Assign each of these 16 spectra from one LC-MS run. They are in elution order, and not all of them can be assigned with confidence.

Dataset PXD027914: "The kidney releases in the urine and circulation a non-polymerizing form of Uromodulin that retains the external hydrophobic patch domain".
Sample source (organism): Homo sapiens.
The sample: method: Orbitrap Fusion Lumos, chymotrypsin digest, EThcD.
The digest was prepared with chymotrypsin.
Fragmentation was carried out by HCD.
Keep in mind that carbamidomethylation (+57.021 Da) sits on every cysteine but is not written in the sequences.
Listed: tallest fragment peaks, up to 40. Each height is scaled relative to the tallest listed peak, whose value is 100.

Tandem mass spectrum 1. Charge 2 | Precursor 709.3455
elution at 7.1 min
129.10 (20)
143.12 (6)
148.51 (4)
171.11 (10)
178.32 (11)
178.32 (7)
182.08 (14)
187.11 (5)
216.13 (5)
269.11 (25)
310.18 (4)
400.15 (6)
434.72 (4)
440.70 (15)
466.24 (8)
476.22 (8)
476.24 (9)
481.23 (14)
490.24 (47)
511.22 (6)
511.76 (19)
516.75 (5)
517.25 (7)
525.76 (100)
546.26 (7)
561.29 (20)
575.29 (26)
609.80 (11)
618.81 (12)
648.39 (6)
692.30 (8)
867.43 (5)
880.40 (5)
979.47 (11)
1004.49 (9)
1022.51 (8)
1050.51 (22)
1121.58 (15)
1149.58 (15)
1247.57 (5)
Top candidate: VANEHRGSQAVSY
Estimated probability: 99%
Other candidates: none
Calculated monoisotopic mass: 1416.6746 Da
Matched intensity: 68%
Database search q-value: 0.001
Organism: Homo sapiens
Specificity: one end was not made by the enzyme
Fragment annotation: 143.12 a2, 171.11 b2, 182.08 y1, 187.11 int VS, 269.11 y2, 481.23 b9-18(2+), 490.24 b9(2+), 516.75 b10-18(2+), 517.25 b10-17(2+), 525.76 b10(2+), 575.29 b11(2+), 609.80 b12-18(2+), 618.81 b12(2+), 867.43 y8, 979.47 b9, 1004.49 y9, 1022.51 a10, 1050.51 b10, 1121.58 a11, 1149.58 b11, 1247.57 y11

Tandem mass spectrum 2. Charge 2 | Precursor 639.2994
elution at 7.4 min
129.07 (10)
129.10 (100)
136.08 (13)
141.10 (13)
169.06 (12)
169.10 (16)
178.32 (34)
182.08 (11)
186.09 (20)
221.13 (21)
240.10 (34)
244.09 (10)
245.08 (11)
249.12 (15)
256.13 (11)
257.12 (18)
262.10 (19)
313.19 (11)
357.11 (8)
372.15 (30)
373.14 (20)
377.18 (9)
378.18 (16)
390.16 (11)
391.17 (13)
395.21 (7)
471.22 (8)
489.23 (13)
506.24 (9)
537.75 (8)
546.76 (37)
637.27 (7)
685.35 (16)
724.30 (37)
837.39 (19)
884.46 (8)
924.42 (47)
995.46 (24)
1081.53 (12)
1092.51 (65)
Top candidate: GQPASISCRSSQ
Estimated probability: 99%
Other candidates: none
Calculated monoisotopic mass: 1276.5830 Da
Matched intensity: 38%
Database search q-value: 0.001
Specificity: one end was not made by the enzyme
Fragment annotation: 129.07 y1-18, 169.06 b2-17, 186.09 b2, 256.13 int PAS, 489.23 y9-18(2+), 537.75 y10-18(2+), 546.76 y10(2+), 637.27 y5, 724.30 y6, 837.39 y7, 924.42 y8, 995.46 y9, 1092.51 y10

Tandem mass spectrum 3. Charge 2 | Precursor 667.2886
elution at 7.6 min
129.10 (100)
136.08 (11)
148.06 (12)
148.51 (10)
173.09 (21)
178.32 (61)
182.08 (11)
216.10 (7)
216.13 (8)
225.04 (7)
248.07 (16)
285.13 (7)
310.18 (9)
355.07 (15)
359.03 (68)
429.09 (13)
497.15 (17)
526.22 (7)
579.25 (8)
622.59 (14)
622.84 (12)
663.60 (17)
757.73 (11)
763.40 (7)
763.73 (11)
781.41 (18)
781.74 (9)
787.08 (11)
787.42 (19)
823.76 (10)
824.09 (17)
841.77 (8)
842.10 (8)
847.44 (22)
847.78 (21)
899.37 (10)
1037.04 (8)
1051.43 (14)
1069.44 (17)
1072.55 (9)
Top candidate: SCQVTHEGSTVE
Estimated probability: 55%
Other candidates: none
Fragment annotation: 148.06 y1, 248.07 b2, 899.37 b8, 1069.44 b10-18

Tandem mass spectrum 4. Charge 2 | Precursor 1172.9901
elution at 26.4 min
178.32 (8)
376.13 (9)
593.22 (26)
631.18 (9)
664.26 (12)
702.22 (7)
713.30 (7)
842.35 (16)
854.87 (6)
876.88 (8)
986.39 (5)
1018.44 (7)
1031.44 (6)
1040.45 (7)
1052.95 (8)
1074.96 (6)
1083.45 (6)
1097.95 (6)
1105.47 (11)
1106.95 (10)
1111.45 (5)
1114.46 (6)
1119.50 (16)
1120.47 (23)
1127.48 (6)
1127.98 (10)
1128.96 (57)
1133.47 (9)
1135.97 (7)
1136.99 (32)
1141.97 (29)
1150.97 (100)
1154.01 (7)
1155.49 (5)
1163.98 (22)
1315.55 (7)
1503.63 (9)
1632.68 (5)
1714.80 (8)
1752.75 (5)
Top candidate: SCQVTHEGSTVEKTVAPTECS with a calcium ion in place of two protons (+37.947 Da) (unlocalised)
Estimated probability: 40%
Other candidates: none
Fragment annotation: 376.13 b3, 631.18 y5, 702.22 y6, 713.30 b6, 842.35 b7, 986.39 b9, 1031.44 b19-18(2+), 1040.45 b19(2+), 1111.45 b20-18(2+), 1120.47 b20(2+), 1163.98 parent-18(2+), 1315.55 b12, 1503.63 y14, 1632.68 y15, 1714.80 b16

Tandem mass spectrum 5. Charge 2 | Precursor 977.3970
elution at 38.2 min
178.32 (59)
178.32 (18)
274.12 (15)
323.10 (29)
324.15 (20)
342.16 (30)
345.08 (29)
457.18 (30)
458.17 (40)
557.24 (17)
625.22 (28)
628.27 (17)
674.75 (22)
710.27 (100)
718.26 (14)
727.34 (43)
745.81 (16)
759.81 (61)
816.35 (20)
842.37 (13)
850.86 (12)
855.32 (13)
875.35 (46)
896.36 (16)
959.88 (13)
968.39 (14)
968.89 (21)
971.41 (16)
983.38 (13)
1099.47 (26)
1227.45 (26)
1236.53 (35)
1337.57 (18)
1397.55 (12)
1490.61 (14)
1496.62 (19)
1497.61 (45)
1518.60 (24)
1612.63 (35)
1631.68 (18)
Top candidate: unknown

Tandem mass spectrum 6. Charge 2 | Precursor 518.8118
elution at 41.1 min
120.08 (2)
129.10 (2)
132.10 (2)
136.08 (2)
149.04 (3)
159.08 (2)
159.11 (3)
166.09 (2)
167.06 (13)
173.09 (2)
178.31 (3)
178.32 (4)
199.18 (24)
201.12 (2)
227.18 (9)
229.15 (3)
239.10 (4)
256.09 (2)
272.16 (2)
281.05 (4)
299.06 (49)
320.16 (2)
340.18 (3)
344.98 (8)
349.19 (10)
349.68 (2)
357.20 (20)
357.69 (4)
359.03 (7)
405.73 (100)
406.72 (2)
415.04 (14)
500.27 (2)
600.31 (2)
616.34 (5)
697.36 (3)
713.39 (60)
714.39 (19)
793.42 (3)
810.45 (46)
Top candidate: LLPPAREQL
Estimated probability: 99%
Other candidates: none
Calculated monoisotopic mass: 1035.6077 Da
Matched intensity: 60%
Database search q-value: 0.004
Fragment annotation: 132.10 y1, 199.18 a2, 227.18 b2, 357.20 y6(2+), 405.73 y7(2+), 616.34 y5, 713.39 y6, 793.42 y7-17, 810.45 y7

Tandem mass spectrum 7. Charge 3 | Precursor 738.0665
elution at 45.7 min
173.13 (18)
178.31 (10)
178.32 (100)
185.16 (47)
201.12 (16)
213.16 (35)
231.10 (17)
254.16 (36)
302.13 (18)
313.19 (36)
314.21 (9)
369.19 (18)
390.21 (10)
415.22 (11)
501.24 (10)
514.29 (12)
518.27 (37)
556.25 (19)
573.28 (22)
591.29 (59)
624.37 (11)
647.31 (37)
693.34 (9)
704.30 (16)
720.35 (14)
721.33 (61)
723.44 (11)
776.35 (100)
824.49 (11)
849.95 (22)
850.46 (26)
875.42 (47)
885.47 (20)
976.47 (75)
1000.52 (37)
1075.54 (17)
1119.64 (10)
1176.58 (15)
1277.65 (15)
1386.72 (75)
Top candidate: LVTEAPSKPITVTVEEQRSQ
Estimated probability: 99%
Other candidates: none
Calculated monoisotopic mass: 2211.1747 Da
Matched intensity: 65%
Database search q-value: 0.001
Organism: Homo sapiens
Specificity: one end was not made by the enzyme
Fragment annotation: 173.13 int VT-28, 185.16 a2, 201.12 int VT, 213.16 b2, 231.10 int TE, 302.13 int TEA, 313.19 int PSK, 314.21 b3, 390.21 y3, 501.24 y4-17, 514.29 b5, 518.27 y4, 624.37 int PSKPIT, 647.31 y5, 776.35 y6, 849.95 y15(2+), 850.46 y15(2+) iso1, 875.42 y7, 885.47 y16(2+), 976.47 y8, 1000.52 y18(2+), 1075.54 y9, 1119.64 b11-18, 1176.58 y10, 1386.72 y12

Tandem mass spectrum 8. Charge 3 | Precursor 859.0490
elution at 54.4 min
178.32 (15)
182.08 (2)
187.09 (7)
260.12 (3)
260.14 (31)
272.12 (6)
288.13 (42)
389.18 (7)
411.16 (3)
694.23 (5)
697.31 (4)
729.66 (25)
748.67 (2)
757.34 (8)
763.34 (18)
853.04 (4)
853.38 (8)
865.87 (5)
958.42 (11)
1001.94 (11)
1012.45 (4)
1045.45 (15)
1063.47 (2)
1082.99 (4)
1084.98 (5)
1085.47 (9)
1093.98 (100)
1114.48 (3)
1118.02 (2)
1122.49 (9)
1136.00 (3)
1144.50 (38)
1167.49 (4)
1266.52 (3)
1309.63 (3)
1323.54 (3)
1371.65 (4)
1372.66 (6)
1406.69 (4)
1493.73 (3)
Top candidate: no peptide assigned

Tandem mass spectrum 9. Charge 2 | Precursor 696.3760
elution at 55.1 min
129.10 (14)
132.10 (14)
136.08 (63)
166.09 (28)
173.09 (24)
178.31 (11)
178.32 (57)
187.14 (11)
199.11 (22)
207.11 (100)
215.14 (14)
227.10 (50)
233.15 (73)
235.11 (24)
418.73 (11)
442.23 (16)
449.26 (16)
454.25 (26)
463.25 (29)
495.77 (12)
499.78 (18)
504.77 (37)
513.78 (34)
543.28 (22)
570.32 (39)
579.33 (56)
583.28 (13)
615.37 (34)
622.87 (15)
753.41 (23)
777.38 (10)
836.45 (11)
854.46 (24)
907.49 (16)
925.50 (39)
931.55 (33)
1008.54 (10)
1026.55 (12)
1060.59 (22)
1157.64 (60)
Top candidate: AYPESKTPLTATL
Estimated probability: 99%
Other candidates: none
Calculated monoisotopic mass: 1390.7344 Da
Matched intensity: 59%
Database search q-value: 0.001
Organism: Homo sapiens
Specificity: one end was not made by the enzyme
Fragment annotation: 132.10 y1, 136.08 imm Y, 173.09 int TA, 199.11 int TP, 207.11 a2, 215.14 y2-18, 227.10 int PE, 233.15 y2, 235.11 b2, 442.23 int PESK, 543.28 int PESKT, 570.32 y11-18(2+), 579.33 y11(2+), 615.37 y6, 777.38 b7, 931.55 y9, 1060.59 y10, 1157.64 y11

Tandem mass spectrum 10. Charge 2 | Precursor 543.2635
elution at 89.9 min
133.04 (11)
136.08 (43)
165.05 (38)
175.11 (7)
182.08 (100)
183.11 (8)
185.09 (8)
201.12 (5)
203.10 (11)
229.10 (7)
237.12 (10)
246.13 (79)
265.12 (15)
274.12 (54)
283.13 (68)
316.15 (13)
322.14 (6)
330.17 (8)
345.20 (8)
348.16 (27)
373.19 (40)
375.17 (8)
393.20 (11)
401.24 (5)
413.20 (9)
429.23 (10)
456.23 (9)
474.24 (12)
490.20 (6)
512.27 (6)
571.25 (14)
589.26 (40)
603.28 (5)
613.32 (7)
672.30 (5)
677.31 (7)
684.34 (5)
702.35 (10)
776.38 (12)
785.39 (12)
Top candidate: CLVTDLTTY
Estimated probability: 99%
Other candidates: none
Calculated monoisotopic mass: 1084.5111 Da
Matched intensity: 77%
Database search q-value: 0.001
Specificity: one end was not made by the enzyme
Fragment annotation: 133.04 a1, 136.08 imm Y, 175.11 int TT-28, 182.08 y1, 183.11 int VT-18, 185.09 int TT-18, 201.12 int VT, 203.10 int TT, 246.13 a2, 265.12 y2-18, 274.12 b2, 283.13 y2, 316.15 int VTD, 330.17 int TDL, 345.20 a3, 373.19 b3, 429.23 int LVTD, 456.23 b4-18, 474.24 b4, 571.25 b5-18, 589.26 b5, 684.34 b6-18, 702.35 b6, 785.39 b7-18

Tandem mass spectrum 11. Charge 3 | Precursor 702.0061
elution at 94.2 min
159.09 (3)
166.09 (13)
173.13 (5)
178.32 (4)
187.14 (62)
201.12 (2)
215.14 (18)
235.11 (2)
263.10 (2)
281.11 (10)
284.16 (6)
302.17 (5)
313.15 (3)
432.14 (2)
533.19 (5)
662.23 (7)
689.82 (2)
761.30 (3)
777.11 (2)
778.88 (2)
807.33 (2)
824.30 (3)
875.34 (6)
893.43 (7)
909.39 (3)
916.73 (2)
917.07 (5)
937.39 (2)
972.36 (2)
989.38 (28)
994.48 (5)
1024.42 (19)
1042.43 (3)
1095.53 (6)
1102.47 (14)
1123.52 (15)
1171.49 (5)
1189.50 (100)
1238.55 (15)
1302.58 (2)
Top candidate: RN(deam)EEYNKSVQEIQATFF
Estimated probability: 35%
Other candidates: RNEEYN(deam)KSVQEIQATFF (35%)
The fragments leave the site open.
Fragment annotation (first sequence): 166.09 y1, 313.15 y2, 689.82 b11(2+), 778.88 y13-18(2+), 807.33 b6

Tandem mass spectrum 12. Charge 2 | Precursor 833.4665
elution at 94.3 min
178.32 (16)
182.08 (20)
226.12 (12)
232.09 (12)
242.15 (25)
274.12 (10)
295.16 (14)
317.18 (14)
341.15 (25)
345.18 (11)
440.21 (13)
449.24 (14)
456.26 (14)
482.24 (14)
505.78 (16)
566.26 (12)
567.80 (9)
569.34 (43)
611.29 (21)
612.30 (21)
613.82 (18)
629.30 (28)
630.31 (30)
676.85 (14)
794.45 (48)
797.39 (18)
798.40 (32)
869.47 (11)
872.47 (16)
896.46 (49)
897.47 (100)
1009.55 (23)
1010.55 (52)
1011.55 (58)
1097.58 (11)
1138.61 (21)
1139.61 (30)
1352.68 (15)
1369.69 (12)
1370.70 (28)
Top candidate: NAAKALPQPQN(deam)VTSLL
Estimated probability: 50%
Other candidates: NAAKALPQPQ(deam)NVTSLL (25%)
The fragments leave the site open.
Fragment annotation (first sequence): 456.26 b5, 567.80 b11(2+), 569.34 b6, 794.45 b8, 872.47 y8, 1097.58 y10

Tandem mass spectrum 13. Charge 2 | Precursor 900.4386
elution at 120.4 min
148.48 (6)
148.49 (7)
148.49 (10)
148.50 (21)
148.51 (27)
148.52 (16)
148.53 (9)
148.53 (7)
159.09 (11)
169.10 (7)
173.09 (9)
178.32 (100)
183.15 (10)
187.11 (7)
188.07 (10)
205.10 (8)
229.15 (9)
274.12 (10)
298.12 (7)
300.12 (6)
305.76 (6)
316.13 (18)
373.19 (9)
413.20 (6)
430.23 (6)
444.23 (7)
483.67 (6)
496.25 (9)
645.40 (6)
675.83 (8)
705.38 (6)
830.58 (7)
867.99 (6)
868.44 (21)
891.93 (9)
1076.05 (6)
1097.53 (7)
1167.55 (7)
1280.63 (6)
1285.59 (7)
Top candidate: CLVKGFYPSDISVEW
Estimated probability: 99%
Other candidates: none
Calculated monoisotopic mass: 1798.8600 Da
Matched intensity: 27%
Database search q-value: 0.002
Organism: Homo sapiens
Specificity: one end was not made by the enzyme
Fragment annotation: 159.09 imm W, 205.10 y1, 274.12 b2, 300.12 int PSD, 316.13 y2-18, 373.19 b3, 413.20 int PSDI, 496.25 int KGFY, 705.38 b6, 868.44 b7, 891.93 parent-17(2+), 1167.55 b10, 1280.63 b11

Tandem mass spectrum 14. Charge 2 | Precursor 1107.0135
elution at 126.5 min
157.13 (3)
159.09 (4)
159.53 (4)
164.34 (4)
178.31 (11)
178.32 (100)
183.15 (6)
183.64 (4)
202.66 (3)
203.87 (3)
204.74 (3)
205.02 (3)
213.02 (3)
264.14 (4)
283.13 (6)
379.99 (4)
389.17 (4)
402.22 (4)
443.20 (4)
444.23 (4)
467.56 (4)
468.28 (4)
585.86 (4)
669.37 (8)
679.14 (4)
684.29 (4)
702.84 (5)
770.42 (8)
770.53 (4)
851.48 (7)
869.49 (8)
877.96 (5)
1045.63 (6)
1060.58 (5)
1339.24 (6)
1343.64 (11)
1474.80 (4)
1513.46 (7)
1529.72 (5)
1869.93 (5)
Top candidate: FAHSILTVSEEEWNTGETY
Estimated probability: 70%
Other candidates: FAHSILTVSEEEWNTGQTY isolated at M+1 (15%)
More than one sequence is compatible with the scan.
Fragment annotation (first sequence): 159.09 imm W, 283.13 y2, 389.17 int TGET, 443.20 b4, 669.37 b6, 684.29 y6, 770.42 b7, 851.48 b8-18, 869.49 b8, 1343.64 b12, 1529.72 b13

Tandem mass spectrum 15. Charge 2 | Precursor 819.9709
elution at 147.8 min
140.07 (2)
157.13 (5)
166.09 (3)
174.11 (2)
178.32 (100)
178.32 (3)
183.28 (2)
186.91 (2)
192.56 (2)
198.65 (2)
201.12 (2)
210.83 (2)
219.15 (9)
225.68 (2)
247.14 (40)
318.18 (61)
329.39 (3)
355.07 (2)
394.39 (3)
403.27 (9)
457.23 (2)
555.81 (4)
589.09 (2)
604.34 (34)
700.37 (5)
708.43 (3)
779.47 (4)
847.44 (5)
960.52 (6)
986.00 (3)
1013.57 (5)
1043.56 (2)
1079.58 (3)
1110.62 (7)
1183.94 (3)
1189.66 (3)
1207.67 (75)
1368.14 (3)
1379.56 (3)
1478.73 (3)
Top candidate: VFAIPPSFASIFLTK isolated at M+1
Estimated probability: 90%
Other candidates: none
Calculated monoisotopic mass: 1636.9229 Da
Matched intensity: 58%
Fragment annotation: 201.12 int SI, 219.15 a2, 247.14 b2, 318.18 b3, 555.81 y10(2+), 604.34 y11(2+), 708.43 y6, 779.47 y7, 1013.57 y9, 1110.62 y10, 1189.66 y11-18, 1207.67 y11

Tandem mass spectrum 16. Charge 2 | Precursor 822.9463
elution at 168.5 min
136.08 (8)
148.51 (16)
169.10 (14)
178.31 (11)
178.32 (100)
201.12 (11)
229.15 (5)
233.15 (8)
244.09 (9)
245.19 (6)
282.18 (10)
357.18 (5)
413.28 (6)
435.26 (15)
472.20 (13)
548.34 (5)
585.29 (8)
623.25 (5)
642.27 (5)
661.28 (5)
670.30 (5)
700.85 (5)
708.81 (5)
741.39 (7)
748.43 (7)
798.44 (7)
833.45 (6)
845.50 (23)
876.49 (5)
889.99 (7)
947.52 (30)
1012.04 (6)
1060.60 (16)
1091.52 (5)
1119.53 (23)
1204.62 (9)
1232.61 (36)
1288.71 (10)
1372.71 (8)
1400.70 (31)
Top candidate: DLQDLLAQAELPAIL with a sodium ion in place of a proton (+21.982 Da) (unlocalised)
Estimated probability: 90%
Other candidates: none
Organism: Homo sapiens
Fragment annotation: 169.10 int PA, 201.12 a2, 244.09 int QD, 245.19 y2, 282.18 int LPA, 357.18 b3, 413.28 y4, 472.20 b4, 585.29 b5, 748.43 y7, 876.49 y8, 947.52 y9, 1060.60 y10, 1119.53 b10, 1204.62 a11, 1232.61 b11, 1288.71 y12, 1372.71 a13, 1400.70 b13